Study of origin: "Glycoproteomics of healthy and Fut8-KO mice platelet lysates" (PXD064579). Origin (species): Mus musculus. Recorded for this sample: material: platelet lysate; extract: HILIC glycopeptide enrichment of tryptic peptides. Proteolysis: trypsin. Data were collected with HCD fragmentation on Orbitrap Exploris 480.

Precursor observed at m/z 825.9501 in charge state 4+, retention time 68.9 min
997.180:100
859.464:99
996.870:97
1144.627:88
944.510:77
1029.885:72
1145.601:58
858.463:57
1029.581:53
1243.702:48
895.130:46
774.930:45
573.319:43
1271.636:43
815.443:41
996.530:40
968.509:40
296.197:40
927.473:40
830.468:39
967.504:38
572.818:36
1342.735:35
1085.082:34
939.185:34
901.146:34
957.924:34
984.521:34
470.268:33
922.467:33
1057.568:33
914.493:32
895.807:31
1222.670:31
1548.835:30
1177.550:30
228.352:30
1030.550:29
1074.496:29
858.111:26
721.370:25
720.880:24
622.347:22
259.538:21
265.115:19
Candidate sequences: {"LTVSSLQESGLKVNQPASFAVSLNGAKGAIDAK": 0.90}
Formula: C144H242N40O48 | Intensity explained: 46% | Bonds covered: 9 of 32 | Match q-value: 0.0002 | From protein: Filamin-A (Flna, Q8BTM8) | Position in protein: 2335-2367 | Observed mass: 3299.771 Da
Interpreted peaks: b3-H2O (296.197) | b5-H2O (470.268) | y12 2+ (572.818) | y12 2+ iso1 (573.319) | b12 2+ (622.347) | y16 2+ (774.930) | y9 (830.468) | b8 (858.463) | y19-NH3 2+ (914.493) | b9-H2O (927.473) | y10 (944.510) | y29 3+ (967.504) | y30 3+ (996.530) | y30 3+ iso1 (996.870) | y22-NH3 2+ (1085.082) | y12 (1144.627) | b12 (1243.702) | b13 (1342.735) | y16 (1548.835)